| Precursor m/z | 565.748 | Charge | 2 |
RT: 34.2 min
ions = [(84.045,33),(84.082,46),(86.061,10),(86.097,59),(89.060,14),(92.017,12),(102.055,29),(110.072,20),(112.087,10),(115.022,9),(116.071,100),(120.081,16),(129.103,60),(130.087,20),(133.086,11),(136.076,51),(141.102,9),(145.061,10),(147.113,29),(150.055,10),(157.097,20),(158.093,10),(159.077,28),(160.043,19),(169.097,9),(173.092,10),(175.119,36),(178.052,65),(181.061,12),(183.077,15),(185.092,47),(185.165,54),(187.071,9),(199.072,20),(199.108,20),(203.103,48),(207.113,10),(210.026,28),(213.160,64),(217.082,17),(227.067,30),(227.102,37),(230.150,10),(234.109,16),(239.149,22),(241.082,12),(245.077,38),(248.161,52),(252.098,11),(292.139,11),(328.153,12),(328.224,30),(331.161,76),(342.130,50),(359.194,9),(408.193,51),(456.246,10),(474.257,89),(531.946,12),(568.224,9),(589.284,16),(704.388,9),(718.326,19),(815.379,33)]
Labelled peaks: 147.113: y1, 248.161: y2, 474.257: y4, 589.284: y5, 718.326: y6, 815.379: y7, 408.193: y7²⁺, 245.077: b2, 129.103: y1-H2O, 130.087: y1-NH3, 230.150: y2-H2O, 359.194: y3-H2O, 456.246: y4-H2O, 227.067: b2-H2O, 102.055: a1, 217.082: a2, 328.153: int PET, 342.130: int PED, 568.224: int PEDPE, 84.045: immonium E-H2O, 84.082: immonium K-NH3
Match: EDAPEDPETK (0.99)
Modifications: none; Formula: C46H71N11O22; Calculated monoisotopic mass: 1129.4775 Da; Share of listed intensity explained: 38%; Cleavages seen: 7 of 9; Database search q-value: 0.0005; Protein: Trehalose monomycolate exporter MmpL3 (mmpL3, A0QP27)

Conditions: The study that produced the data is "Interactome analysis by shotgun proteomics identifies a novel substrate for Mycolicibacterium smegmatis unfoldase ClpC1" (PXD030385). The sample under study is from Mycolicibacterium smegmatis MC2 155. Sample details: strain: MC2155; treatment: anti-FLAG co-immunoprecipitation. Digestion protease: trypsin. Acquisition instrument: Q Exactive.